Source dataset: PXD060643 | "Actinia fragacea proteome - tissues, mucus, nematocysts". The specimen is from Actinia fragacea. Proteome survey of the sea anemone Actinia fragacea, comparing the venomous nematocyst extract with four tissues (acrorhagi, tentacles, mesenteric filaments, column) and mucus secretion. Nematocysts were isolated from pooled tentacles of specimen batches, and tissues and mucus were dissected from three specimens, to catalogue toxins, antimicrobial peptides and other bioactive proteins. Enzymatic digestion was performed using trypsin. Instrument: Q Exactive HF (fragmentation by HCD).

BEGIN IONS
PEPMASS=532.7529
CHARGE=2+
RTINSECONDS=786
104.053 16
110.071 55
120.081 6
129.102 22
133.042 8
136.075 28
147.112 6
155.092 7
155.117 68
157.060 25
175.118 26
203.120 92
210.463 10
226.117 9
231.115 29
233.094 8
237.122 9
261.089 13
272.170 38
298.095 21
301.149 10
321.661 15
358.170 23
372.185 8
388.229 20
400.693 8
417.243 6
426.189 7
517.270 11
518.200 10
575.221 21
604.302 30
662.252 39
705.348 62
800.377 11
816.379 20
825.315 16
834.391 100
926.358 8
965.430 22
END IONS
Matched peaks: 175.118 -> y1 +R; 388.229 -> y4 +AAA; 517.270 -> y5 +E; 604.302 -> y6 +S; 705.348 -> y7 +T; 834.391 -> y8 +E; 965.430 -> y9 +M; 231.115 -> b2 +VM; 816.379 -> y8-H2O; 203.120 -> a2; 233.094 -> internal-ME-CO; 261.089 -> internal-ME; 104.053 -> Imm-M
Possible sequences:
1. VMETSEAAAR | 0.99
Modifications: none
Theoretical neutral mass: 1063.4968 Da
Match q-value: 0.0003
Observed mass: 1063.491 Da
Residues the ladder does not order: none